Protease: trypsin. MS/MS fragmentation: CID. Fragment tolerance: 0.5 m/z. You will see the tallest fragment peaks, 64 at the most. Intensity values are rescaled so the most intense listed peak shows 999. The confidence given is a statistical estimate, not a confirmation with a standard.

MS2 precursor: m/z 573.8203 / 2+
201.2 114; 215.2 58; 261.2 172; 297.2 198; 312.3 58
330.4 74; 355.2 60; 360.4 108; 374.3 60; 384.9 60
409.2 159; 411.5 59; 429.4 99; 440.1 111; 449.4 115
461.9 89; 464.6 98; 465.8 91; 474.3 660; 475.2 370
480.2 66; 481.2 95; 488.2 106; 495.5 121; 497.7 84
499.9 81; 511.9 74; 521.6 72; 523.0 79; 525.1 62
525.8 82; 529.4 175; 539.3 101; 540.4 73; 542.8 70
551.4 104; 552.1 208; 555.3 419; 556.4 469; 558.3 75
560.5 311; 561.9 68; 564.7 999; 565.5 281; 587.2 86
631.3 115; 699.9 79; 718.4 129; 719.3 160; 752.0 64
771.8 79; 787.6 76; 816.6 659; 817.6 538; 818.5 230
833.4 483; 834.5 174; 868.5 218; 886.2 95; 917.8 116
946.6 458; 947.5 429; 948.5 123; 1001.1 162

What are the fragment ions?
564.7 is prec-H2O++, 833.4 is y8, 946.6 is y9, 560.5 is y5, 868.5 is b9-H2O, 834.5 is y8 13C, 261.2 is y2, 718.4 is y7, 631.3 is y6, 201.2 is b2, 429.4 is b4, 787.6 is b8

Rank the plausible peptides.
VTIDSASLVNK
Assignment confidence: 0.99

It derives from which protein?
1-deoxy-D-xylulose 5-phosphate reductoisomerase (dxr, A0A1M6CBT1, Butyrivibrio fibrisolvens), residues 207 to 217.

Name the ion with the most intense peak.
m/z 564.7 is due to prec-H2O++, that is, the whole peptide after loss of water.